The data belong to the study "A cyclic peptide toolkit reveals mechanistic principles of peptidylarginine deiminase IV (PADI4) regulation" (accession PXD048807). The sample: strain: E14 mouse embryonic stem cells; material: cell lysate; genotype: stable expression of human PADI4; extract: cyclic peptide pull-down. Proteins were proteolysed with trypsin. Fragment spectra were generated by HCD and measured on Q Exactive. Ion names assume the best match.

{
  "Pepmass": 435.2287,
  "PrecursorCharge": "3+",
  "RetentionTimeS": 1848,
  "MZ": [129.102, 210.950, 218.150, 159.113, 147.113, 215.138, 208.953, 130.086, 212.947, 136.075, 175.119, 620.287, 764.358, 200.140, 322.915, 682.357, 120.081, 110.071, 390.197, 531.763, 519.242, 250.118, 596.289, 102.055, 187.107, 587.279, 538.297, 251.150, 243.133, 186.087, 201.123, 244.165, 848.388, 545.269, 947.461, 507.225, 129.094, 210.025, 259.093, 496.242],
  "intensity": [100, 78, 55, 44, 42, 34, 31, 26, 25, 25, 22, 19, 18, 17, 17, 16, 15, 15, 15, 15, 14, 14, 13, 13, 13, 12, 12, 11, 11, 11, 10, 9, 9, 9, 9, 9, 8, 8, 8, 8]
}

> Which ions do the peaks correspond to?
m/z 147.113: y1+
m/z 218.150: y2+
m/z 390.197: y4+
m/z 519.242: y5+
m/z 620.287: y6+
m/z 848.388: y8+
m/z 947.461: y9+
m/z 129.102: y1-H2O+
m/z 130.086: y1-NH3+
m/z 200.140: y2-H2O+
m/z 587.279: y11-NH3++
m/z 201.123: a2+
m/z 102.055: imm(E)

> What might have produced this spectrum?
  IDKVEVTEGDAK (99%)

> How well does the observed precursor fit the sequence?
theoretical_mz=435.2295; error=-1.9 ppm.